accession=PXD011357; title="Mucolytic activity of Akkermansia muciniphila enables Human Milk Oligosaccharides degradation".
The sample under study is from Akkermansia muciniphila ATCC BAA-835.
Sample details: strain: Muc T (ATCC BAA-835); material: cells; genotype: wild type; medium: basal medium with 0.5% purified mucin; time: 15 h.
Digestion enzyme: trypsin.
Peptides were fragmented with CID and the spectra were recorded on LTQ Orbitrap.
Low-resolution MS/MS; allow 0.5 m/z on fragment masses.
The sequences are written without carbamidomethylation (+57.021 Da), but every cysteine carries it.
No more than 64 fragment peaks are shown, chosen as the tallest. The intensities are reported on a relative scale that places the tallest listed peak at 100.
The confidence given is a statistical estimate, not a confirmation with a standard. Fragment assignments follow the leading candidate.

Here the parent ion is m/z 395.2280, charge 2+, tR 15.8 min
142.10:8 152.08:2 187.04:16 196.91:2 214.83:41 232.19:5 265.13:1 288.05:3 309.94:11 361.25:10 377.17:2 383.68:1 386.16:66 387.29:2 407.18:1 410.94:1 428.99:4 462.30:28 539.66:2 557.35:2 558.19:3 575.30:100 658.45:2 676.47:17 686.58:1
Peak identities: 232.19 y2 +GR | 361.25 y3 +E | 462.30 y4 +T | 575.30 y5 +L | 288.05 y5++ | 676.47 y6 +T | 214.83 b2 +IT | 557.35 y5-H2O | 658.45 y6-H2O | 187.04 a2 | 386.16 prec-H2O++
Top candidate: ITLTEGR (confident)
Calculated monoisotopic mass: 788.4392 Da
Mass error: +2.8 ppm
Bonds covered: 5 of 6
Species: Akkermansia muciniphila
Order taken from the database: G6-R7